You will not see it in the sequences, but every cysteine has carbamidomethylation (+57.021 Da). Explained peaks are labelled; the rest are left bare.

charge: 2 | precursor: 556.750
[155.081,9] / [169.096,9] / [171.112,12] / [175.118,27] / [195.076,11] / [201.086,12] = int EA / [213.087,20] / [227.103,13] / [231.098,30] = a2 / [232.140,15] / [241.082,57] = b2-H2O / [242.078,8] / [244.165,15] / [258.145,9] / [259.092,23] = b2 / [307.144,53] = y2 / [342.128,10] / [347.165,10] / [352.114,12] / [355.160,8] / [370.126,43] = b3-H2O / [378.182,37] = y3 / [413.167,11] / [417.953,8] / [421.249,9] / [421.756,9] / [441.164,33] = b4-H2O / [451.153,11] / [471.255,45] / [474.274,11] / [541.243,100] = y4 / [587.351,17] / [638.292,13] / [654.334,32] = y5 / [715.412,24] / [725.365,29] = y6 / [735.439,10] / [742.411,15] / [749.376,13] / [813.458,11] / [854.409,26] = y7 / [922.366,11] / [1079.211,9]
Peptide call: EEEAIYACK (prob. 0.99)
Modified residues: only the fixed ones
Chemical formula: C47H73N11O18S
Calculated mass: 1111.4856 Da
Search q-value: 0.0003
Protein: UTP--glucose-1-phosphate uridylyltransferase (galF, O67602)
Taxon: Aquifex aeolicus

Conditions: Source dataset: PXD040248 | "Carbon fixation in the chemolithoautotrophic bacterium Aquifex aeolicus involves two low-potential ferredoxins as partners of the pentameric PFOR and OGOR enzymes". Organism(s): Aquifex aeolicus. Conditions of this sample: strain: VF5; material: cells; medium: SME mineral medium with thiosulfate under H2/CO2; time: late exponential phase; extract: total protein extract (5% SDS), S-Trap digestion. For digestion, trypsin was used. Mass spectrometer: Q Exactive. Fragmentation method: HCD.